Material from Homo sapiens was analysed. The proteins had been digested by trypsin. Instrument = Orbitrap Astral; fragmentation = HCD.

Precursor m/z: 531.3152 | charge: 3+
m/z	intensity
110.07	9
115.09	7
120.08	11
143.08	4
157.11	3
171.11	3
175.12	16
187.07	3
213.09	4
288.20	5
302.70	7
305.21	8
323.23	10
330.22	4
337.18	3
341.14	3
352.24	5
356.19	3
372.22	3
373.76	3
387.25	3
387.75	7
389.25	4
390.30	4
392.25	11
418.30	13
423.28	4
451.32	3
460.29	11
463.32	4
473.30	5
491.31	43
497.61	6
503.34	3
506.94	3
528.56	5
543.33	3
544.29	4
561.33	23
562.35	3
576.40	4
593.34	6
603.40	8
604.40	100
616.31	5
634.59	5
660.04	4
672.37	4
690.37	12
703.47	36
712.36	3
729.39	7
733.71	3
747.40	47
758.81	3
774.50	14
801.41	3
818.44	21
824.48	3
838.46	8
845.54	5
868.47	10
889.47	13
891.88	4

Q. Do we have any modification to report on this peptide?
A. Yes, a TMTpro tag on the N-terminus.

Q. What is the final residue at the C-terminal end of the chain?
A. Arginine (R)

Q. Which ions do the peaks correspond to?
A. 175.12 y1 +R; 288.20 y2 +L; 389.25 y3 +T; 460.29 y4 +A; 561.33 y5 +T; 690.37 y6 +E; 747.40 y7 +G; 818.44 y8 +A; 889.47 y9 +A; 392.25 b1 +[+304.2071]-S; 491.31 b2 +V; 604.40 b3 +L; 703.47 b4 +V; 774.50 b5 +A; 845.54 b6 +A; 157.11 y1-H2O; 372.22 y3-NH3; 543.33 y5-H2O; 672.37 y6-H2O; 729.39 y7-H2O; 801.41 y8-NH3; 473.30 b2-H2O; 463.32 a2; 576.40 a3; 115.09 AA-CO internal; 143.08 AA internal; 171.11 VA internal; 305.21 whole tag

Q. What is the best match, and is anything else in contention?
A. [+304.2071]-SVLVAAGETATLR
Est. probability: 99%
Could also be: nothing close

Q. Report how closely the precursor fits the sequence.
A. Calc. m/z 531.3161, error -1.8 ppm.

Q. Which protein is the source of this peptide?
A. Tyrosine-protein phosphatase non-receptor type substrate 1 (SIRPA, P78324), residues 42 to 54.